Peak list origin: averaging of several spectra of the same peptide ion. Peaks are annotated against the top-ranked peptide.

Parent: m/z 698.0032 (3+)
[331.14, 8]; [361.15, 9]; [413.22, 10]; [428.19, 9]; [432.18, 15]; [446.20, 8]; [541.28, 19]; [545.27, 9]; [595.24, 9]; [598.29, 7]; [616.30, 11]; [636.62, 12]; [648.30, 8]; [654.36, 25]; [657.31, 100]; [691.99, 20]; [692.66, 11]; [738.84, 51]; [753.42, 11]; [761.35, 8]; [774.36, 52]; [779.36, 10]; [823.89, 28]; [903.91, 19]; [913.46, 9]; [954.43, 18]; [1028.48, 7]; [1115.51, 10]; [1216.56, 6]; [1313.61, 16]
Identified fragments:
413.22 y3 +THR
541.28 y4 +Q
654.36 y5 +I
753.42 y6 +V
913.46 y7 +C[Carbamidomethyl]
1028.48 y8 +D
1115.51 y9 +S
1216.56 y10 +T
1313.61 y11 +P
657.31 y11++
738.84 y12++ +Y
774.36 y13++ +A
823.89 y14++ +V
903.91 y15++ +C[Carbamidomethyl]
954.43 y16++ +T
636.62 y16+++
446.20 b4
545.27 b5 +V
616.30 b6 +A
779.36 b7 +Y
648.30 y11-H2O++
428.19 b4-H2O
598.29 b6-H2O
761.35 b7-H2O
691.99 parent-H2O+++
331.14 int. C[Carbamidomethyl]VA
361.15 int. TC[Carbamidomethyl]V
432.18 int. TC[Carbamidomethyl]VA
Top candidate: ALTC[Carbamidomethyl]VAYPTSDC[Carbamidomethyl]VIQTHR 99%
Bonds covered: 14 of 17

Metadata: Sample from Zea mays. Fragmentation method: CID.